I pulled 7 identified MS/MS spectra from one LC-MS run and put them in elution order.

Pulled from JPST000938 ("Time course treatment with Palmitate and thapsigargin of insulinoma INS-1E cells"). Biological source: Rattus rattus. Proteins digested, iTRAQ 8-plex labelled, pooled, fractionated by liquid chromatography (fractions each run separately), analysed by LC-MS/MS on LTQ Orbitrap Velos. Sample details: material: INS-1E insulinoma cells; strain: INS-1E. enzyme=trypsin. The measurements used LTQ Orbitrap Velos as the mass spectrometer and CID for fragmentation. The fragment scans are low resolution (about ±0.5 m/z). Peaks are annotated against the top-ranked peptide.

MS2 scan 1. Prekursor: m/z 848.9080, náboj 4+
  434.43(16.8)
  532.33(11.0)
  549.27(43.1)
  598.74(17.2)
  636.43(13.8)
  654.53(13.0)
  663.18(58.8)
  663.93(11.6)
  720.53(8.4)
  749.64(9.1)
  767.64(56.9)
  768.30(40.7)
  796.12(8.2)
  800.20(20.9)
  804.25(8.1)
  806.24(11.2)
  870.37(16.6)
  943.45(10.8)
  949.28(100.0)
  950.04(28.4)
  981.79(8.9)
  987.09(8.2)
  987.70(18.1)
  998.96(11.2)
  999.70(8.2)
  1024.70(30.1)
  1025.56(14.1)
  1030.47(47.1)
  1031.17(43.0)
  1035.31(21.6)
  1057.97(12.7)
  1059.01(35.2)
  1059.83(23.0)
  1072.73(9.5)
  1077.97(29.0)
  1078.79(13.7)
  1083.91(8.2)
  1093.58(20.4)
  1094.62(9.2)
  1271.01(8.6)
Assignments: b1 at 434.43; b2 at 549.27; y10(2+) at 598.74; y5-NH3 at 636.43; y11(2+) at 663.18; b4 or y12(2+) at 720.53; y17(3+) at 767.64; y15(2+) at 870.37; b11(2+) or y22(3+) at 949.28; b13(2+) at 1035.31; b7 at 1093.58
Putative peptide: (+304.21)-EDGNEEDK(+304.21)ENQGDETQGQQPPQRR (good)

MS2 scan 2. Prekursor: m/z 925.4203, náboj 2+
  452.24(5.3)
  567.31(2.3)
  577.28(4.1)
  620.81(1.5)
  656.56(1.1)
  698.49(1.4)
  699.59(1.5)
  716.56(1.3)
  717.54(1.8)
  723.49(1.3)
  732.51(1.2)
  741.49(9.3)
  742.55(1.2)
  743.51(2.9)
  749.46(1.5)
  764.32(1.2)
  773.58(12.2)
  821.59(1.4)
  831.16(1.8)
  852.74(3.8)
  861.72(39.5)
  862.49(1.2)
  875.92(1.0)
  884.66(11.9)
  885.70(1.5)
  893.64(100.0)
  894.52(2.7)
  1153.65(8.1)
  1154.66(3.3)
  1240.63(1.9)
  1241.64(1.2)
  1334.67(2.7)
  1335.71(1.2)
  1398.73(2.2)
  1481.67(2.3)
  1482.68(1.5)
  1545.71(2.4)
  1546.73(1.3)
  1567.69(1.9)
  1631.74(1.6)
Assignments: y3 at 452.24; y4 at 567.31; y7(2+) at 577.28; y11(2+) at 773.58; y7 at 1153.65; y7+i at 1154.66; b10 at 1398.73; y11 at 1545.71; y11+i at 1546.73
Putative peptide: (+42.01)-M(+15.99)DSM(+15.99)ASPGK(+304.21)DNYR (good)
Protein match: Importin subunit alpha-6 (Kpna5, Q56R16)

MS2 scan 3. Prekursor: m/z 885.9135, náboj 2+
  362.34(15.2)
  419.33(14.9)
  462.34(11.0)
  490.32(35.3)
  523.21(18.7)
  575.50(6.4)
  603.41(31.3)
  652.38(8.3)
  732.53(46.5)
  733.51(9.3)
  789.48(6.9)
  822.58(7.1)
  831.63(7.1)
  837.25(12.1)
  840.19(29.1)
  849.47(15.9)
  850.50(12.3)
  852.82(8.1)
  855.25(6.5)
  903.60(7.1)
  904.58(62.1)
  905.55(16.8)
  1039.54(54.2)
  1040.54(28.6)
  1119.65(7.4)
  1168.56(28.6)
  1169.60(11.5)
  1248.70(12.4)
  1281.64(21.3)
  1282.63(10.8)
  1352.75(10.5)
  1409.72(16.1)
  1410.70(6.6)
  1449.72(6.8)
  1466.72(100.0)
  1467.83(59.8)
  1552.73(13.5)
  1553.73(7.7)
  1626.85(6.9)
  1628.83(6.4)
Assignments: b1 at 362.34; b2 at 419.33; a3 at 462.34; b3 at 490.32; y4 at 523.21; a4 at 575.50; b4 at 603.41; y5 at 652.38; b5 at 732.53; b5+i at 733.51; b6 at 789.48; y7-H2O at 849.47; b7 at 904.58; b7+i at 905.55; y9 at 1039.54; y9+i at 1040.54; b9 at 1119.65; y10 at 1168.56; y10+i at 1169.60; b10 at 1248.70; y11 at 1281.64; y11+i at 1282.63; y12 at 1352.75; y13 at 1409.72; y13+i at 1410.70
Putative peptide: (+304.21)-GGALEGDSQEC(+57.02)TSR (firm)
Protein match: HSPB1-associated protein 1 (Hspbap1, Q5BKC6)

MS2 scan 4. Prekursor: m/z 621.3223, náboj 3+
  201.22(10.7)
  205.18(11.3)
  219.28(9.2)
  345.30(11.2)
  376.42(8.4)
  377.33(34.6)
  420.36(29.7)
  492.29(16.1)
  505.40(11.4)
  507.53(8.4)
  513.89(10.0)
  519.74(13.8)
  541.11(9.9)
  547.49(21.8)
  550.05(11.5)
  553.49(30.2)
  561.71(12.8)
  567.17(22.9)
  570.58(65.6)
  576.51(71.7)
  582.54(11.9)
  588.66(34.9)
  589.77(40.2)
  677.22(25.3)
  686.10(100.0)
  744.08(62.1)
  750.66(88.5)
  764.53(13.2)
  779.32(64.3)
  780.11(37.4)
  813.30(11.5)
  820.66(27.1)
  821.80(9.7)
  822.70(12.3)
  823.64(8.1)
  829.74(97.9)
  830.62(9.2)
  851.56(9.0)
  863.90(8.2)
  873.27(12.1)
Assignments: y2 at 205.18; y4-H2O at 345.30; b1 at 376.42; y5 at 492.29; b2 at 505.40; y8(2+) at 550.05; b4 or b8-H2O(2+) at 677.22; b8(2+) at 686.10; y12(2+) at 744.08; b9(2+) at 750.66; b5 at 764.53; b10(2+) at 779.32; b11-H2O(2+) at 820.66; b11(2+) at 829.74; b6 at 851.56; b12(2+) at 873.27
Putative peptide: (+304.21)-AEDGSSSK(+304.21)EGTSV (firm)
Protein match: Ribosome-binding protein 1 (Rrbp1, F1M853)

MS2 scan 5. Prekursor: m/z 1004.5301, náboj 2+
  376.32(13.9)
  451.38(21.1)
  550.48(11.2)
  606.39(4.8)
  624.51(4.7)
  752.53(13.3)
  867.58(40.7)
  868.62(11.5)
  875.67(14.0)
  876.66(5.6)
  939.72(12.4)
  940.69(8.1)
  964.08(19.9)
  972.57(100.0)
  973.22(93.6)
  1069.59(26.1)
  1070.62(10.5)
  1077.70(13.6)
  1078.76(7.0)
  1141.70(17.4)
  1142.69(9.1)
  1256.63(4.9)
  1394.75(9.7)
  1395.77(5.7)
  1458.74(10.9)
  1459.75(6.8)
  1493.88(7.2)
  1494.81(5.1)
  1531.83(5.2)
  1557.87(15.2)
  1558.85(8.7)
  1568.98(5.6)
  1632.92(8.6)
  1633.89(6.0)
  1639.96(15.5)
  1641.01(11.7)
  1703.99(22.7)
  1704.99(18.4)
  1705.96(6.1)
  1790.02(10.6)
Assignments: b1 at 376.32; y1 at 451.38; y2 at 550.48; b3-H2O at 606.39; b3 at 624.51; b4 at 752.53; b5 at 867.58; b5+i at 868.62; y5 at 939.72; y5+i at 940.69; b7 at 1069.59; b7+i at 1070.62; y7 at 1141.70; y7+i at 1142.69; y8 at 1256.63; b10 at 1458.74; b10+i at 1459.75; y10 at 1531.83; b11 at 1557.87; b11+i at 1558.85; y11 at 1632.92; y11+i at 1633.89
Putative peptide: (+304.21)-ATFQDSDM(+15.99)LEVK(+304.21) (firm)

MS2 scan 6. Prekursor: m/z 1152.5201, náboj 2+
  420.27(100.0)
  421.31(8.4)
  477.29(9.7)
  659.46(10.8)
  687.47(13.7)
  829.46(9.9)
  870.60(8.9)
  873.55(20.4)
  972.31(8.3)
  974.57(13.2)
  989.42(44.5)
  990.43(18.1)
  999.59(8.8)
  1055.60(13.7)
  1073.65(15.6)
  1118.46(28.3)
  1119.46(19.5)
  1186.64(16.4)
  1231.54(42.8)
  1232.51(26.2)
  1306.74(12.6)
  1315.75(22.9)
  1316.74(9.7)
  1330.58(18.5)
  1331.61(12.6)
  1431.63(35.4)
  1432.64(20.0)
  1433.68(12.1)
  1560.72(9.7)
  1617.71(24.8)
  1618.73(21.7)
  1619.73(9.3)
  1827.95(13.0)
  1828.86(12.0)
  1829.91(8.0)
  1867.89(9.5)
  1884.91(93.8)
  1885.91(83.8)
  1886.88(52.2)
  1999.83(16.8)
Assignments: b1 at 420.27; b1+i at 421.31; b2 at 477.29; a4 at 659.46; b4 at 687.47; y6 at 829.46; b6 at 873.55; y7-NH3 at 972.31; b7 at 974.57; y7 at 989.42; y7+i at 990.43; b8-H2O at 1055.60; b8 at 1073.65; y8 at 1118.46; y8+i at 1119.46; b9 at 1186.64; y9 at 1231.54; y9+i at 1232.51; b10 at 1315.75; b10+i at 1316.74; y10 at 1330.58; y10+i at 1331.61; y11 at 1431.63; y11+i at 1432.64; y12 at 1560.72; y13 at 1617.71; y13+i at 1618.73; y15 at 1827.95; y15+i at 1828.86; y16-NH3 at 1867.89; y16 at 1884.91; y16+i at 1885.91
Putative peptide: (+304.21)-DGPLGETVLEC(+57.02)YNC(+57.02)GC(+57.02)R (firm)
Protein match: Regulator of nonsense transcripts 1 (Upf1, A0A0U1RS25)

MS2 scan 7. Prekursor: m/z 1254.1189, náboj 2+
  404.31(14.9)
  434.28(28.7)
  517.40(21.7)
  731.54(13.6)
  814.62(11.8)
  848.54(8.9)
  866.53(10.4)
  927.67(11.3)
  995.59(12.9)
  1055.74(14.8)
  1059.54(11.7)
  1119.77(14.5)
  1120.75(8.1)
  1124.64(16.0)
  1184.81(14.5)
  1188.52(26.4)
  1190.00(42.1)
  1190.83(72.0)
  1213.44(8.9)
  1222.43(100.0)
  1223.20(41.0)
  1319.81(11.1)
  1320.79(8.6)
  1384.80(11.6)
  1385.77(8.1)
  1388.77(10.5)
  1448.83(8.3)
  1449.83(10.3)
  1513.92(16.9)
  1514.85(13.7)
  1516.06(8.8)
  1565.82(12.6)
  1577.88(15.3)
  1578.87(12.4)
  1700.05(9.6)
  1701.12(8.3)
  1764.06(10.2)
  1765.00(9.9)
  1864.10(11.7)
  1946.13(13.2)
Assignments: y4 at 404.31; b1 at 434.28; y5 at 517.40; y7 at 731.54; b6 at 1059.54; y10 at 1119.77; y10+i at 1120.75; b7 at 1188.52; y12 at 1319.81; y12+i at 1320.79; b9 at 1388.77; y13 at 1448.83; y14 at 1577.88; y14+i at 1578.87; y16 at 1764.06; y16+i at 1765.00
Putative peptide: (+304.21)-EM(+15.99)YSVEEAEQLM(+15.99)TLISAAR (firm)
Protein match: Protein O-GlcNAcase (Oga, Q8VIJ5)